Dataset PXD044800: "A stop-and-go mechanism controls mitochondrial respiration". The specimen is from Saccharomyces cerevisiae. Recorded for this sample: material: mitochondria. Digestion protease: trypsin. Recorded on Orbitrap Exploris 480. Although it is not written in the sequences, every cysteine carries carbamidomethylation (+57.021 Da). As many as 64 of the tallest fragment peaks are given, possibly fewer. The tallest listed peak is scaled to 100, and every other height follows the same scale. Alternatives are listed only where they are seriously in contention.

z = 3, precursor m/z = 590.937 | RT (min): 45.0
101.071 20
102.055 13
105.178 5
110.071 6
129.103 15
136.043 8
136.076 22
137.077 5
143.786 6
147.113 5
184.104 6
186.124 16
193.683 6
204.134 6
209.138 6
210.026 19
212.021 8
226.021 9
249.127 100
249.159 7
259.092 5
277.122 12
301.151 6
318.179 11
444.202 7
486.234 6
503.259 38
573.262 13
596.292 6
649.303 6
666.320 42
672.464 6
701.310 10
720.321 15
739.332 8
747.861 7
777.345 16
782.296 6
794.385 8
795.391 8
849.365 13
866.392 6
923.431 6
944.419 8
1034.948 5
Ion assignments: 147.113 y1 +K; 204.134 y2 +G; 318.179 y3 +N; 503.259 y5 +GQ; 666.320 y6 +Y; 794.385 y7 +Q; 277.122 b2 +M(+31.99)L; 720.321 b6; 849.365 b7 +E; 129.103 y1-H2O; 186.124 y2-H2O; 301.151 y3-NH3; 486.234 y5-NH3; 649.303 y6-NH3; 777.345 y7-NH3; 739.332 y13-NH3^2+; 795.391 y14-H2O^2+; 573.262 b5-H2O; 136.043 a1; 249.127 a2; 259.092 int(EE); 101.071 imm(Q); 102.055 imm(E); 136.076 imm(Y)
Putative peptide: M(+31.99)LGKEEEQQYGQNGK (0.90)
Modifications: dioxidation on M1
Chemical formula: C72H115N21O29S
Calculated mass: 1769.7890 Da
Matched intensity: 73%
Backbone bonds with an ion: 9 of 14
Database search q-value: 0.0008
From protein: PUP1 protein homolog (YIL077C, P40508)
Position in protein: 1-15
Protein's organism: Saccharomyces cerevisiae
Order not fixed by the main ion series: M1-L2, G3-E6, G11-Q12